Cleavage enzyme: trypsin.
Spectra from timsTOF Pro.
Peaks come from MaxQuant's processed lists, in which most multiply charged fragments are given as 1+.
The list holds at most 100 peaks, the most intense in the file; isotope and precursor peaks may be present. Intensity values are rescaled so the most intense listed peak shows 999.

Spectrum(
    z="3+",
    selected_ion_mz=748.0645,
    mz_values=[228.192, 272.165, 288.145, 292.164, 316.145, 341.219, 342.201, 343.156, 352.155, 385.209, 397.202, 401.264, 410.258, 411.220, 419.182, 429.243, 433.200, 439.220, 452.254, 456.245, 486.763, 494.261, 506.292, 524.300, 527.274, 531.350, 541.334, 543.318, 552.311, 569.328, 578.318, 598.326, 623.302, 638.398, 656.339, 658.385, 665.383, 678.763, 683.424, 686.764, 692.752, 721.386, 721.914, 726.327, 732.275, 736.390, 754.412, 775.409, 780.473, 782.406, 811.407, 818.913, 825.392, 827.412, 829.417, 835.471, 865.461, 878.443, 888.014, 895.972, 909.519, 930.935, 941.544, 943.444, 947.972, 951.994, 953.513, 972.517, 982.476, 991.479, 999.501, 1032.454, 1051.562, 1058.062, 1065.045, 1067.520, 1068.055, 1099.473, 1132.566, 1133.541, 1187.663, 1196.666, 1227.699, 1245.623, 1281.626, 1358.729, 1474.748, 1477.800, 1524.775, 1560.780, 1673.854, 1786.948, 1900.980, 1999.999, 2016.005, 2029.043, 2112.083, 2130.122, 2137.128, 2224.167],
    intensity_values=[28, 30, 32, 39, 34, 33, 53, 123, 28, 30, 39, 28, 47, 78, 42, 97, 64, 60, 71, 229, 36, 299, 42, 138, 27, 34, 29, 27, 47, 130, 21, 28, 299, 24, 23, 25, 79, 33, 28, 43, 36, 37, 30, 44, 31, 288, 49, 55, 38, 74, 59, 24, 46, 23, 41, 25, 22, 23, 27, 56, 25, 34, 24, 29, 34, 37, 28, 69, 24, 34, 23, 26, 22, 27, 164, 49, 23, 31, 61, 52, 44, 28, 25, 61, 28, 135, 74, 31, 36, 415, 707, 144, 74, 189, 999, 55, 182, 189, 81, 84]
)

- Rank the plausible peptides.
  ILDNLISDLLC(+57.02)HVIEPSYK
How sure: 99%
Alternative assignments: none found

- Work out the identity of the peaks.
  2016.005 is y17; 1673.854 is y14; 1560.780 is y13; 494.261 is y4; 623.302 is y5; 736.390 is y6; 456.245 is b4; 2112.083 is y18-NH3; 1065.045 is y18^2; 1786.948 is y15; 1358.729 is y11; 569.328 is b5; 665.383 is b6-NH3; 1900.980 is y16; 972.517 is y8; 1132.566 is y9; 1245.623 is y10; 439.220 is b4-NH3; 342.201 is b3; 552.311 is b5-NH3; 397.202 is y3; 292.164 is y2-H2O; 486.763 is y8^2; 341.219 is int NLI; 541.334 is a5; 835.471 is y7; 999.501 is y17-H2O^2

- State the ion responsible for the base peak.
  The annotation at m/z 2016.005 is y17, which stands for the last 17 residues (DNLISDLLCHVIEPSYK), charge 1+.

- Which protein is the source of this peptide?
  Zona pellucida-binding protein 2 (Zpbp2, Q6X786), residues 169 to 187.

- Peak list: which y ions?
  y3, y4, y5, y6, y7, y8, y9, y10, y11, y13, y14, y15, y16, y17 and y18.

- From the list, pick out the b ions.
  b3, b4 and b5.